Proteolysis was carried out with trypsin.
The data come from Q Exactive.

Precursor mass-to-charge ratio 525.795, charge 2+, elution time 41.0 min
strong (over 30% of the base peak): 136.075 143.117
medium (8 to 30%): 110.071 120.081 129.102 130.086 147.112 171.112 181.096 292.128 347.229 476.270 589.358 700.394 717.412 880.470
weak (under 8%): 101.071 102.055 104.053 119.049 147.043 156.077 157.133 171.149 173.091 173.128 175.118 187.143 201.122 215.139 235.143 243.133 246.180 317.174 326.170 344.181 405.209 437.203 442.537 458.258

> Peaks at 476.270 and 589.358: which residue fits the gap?
The residue matching the gap of 113.088 is leucine or isoleucine (L/I), residue mass 113.084.

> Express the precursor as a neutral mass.
That works out to 1049.575 Da: (m/z − 1.00728) × 2.

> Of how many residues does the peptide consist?
9 amino acid residues.

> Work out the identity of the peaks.
147.11 -> y1, 246.18 -> y2, 347.23 -> y3, 476.27 -> y4, 589.36 -> y5, 717.41 -> y6, 880.47 -> y7, 171.11 -> b2, 129.10 -> y1-H2O, 130.09 -> y1-NH3, 458.26 -> y4-H2O, 143.12 -> a2, 173.13 -> int TV-CO, 201.12 -> int TV, 215.14 -> int LE-CO, 243.13 -> int LE, 292.13 -> int YQ, 326.17 -> int LET-H2O, 344.18 -> int LET, 101.07 -> immonium Q, 102.06 -> immonium E, 136.08 -> immonium Y

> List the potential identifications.
AVYQLETVK
ID confidence: very strong, 99%
Alternatives: none

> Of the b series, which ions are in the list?
b2.

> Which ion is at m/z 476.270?
Peak m/z 476.270 -> y4: the last 4 residues (ETVK), charge 1+.